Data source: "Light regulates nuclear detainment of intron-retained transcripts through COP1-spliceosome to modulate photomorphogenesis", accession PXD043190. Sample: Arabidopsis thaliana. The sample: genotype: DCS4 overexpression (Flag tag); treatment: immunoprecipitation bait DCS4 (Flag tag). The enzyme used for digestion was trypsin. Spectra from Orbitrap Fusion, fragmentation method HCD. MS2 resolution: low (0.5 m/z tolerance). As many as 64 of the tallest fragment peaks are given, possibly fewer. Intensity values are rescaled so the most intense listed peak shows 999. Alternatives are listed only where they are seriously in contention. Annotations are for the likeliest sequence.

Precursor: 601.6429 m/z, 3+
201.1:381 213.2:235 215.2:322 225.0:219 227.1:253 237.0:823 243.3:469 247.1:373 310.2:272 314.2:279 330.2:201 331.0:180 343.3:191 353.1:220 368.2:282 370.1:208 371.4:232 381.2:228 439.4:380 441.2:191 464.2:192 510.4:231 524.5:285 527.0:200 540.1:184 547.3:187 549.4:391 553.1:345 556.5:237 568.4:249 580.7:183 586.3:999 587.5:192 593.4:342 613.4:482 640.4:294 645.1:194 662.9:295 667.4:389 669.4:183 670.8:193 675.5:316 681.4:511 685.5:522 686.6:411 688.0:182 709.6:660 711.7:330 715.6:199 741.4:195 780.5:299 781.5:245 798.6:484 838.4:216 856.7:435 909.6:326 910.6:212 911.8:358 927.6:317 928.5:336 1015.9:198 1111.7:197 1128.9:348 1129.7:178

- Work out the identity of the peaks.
  675.5 y6, 330.2 b3 +TVE, 586.3 b5 +QQ, 685.5 b6 +V, 798.6 b7 +L, 927.6 b8 +E, 464.2 b8²⁺, 613.4 b11²⁺ +SNP, 662.9 b12²⁺ +V, 568.4 b5-H2O, 780.5 b7-H2O, 1111.7 b10-NH3, 587.5 b5 M+1

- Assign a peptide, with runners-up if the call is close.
  TVEQQVLESNPVLEAF, 99%

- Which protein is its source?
  Myosin-9 (XI-C, F4HXP9), residues 194 to 209; number of other genes with the same peptide: 17.

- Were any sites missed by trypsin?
  None were missed.

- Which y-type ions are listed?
  y6.

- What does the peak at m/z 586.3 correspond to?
  m/z 586.3 = b5; the first 5 residues (TVEQQ), charge 1+.